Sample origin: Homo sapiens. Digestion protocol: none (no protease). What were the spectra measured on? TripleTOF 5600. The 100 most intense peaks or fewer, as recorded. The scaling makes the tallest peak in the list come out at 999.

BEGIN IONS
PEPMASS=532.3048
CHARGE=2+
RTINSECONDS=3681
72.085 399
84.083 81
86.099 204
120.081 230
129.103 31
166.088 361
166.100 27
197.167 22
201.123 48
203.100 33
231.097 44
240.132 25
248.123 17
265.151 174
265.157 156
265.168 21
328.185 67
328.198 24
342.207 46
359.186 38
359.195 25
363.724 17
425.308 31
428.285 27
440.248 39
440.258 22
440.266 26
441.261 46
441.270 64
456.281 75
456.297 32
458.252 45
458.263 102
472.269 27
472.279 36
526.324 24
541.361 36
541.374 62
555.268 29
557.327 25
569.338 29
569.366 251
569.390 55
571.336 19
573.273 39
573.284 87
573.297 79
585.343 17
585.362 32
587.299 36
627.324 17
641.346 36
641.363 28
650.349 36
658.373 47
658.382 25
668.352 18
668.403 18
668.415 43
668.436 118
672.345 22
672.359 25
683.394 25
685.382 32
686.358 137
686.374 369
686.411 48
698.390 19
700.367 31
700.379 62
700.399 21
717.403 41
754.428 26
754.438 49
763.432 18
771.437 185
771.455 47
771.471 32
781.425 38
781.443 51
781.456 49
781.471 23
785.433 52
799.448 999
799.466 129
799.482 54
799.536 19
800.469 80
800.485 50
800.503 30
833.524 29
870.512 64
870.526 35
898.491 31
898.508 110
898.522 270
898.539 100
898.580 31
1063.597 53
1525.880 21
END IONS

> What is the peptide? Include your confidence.
TEKVDLLVF
P(correct): 0.99

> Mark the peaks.
84.083 imm. K-NH3; 86.099 imm. L/I; 120.081 imm. F; 166.088 y1; 203.100 a2; 231.097 b2; 265.157 y2; 328.185 internal-VDL; 342.207 internal-DLL; 359.195 b3; 440.248 b4-H2O; 441.261 b8-NH3 2+; 441.270 internal-VDLL; 456.281 internal-KVDL; 458.263 b4; 555.268 b5-H2O; 573.284 b5; 658.382 a6; 668.352 b6-H2O; 686.374 b6; 771.471 a7; 781.443 b7-H2O; 799.448 b7; 833.524 y7; 870.526 a8; 898.522 b8; 1063.597 prec

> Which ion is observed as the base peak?
m/z 799.448 represents b7, namely the first 7 residues (TEKVDLL), charge 1+.

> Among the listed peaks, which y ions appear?
y1, y2 and y7.

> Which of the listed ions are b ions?
b2, b3, b4, b5, b6, b7 and b8.

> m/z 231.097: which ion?
Ion b2 is the peak at m/z 231.097: the first 2 residues (TE), charge 1+.